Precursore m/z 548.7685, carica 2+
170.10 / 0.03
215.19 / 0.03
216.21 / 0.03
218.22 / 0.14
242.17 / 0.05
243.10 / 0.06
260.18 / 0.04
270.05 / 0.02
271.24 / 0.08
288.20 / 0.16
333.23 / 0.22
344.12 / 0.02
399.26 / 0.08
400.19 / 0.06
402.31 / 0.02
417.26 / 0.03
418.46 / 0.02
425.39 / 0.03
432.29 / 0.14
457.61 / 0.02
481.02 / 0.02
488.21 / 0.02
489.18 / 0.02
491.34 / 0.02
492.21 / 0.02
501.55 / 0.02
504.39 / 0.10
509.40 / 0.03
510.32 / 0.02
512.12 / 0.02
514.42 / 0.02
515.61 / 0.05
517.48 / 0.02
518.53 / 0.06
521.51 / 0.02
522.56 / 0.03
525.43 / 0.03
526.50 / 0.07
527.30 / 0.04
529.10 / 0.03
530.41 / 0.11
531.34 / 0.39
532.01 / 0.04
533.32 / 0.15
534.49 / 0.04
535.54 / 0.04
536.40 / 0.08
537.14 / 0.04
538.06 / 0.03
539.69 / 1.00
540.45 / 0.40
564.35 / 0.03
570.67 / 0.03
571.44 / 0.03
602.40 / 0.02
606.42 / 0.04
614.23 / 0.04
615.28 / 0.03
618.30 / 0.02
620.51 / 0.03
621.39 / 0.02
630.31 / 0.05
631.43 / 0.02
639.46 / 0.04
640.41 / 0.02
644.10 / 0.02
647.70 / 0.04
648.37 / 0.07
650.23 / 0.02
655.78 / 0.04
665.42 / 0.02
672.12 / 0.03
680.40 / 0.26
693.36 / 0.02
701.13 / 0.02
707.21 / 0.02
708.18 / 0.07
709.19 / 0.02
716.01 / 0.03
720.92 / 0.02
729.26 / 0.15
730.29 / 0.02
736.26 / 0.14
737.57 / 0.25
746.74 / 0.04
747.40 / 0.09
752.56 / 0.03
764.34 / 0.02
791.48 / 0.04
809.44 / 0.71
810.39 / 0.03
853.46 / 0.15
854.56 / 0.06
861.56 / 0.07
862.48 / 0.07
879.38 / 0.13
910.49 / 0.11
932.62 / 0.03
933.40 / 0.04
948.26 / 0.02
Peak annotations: 218.22 -> y2; 260.18 -> a2; 288.20 -> b2; 333.23 -> y3; 399.26 -> b3-H2O; 417.26 -> b3; 432.29 -> y4; 533.32 -> y5; 534.49 -> y5 13C; 539.69 -> parent-H2O²⁺; 564.35 -> b4; 665.42 -> b5; 680.40 -> y6; 764.34 -> b6; 791.48 -> y7-H2O; 809.44 -> y7; 810.39 -> y7 13C; 879.38 -> b7; 910.49 -> y8
Putative peptide: WTEFTVDAK
Probability: 99%
Other possibilities: none in contention
Modified residues: none | Precursor mass error: -1.1 ppm | Share of listed intensity explained: 44% | Cleavages seen: 7 of 8 | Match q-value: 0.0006 | Observed mass: 1095.522 Da

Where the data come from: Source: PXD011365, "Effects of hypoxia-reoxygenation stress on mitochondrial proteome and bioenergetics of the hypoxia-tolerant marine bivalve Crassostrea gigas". Source organism: Magallana gigas. The sample: material: gill mitochondria. The enzyme used for digestion was trypsin. The experiment used CID for fragmentation. Fragment m/z values are accurate only to about 0.5.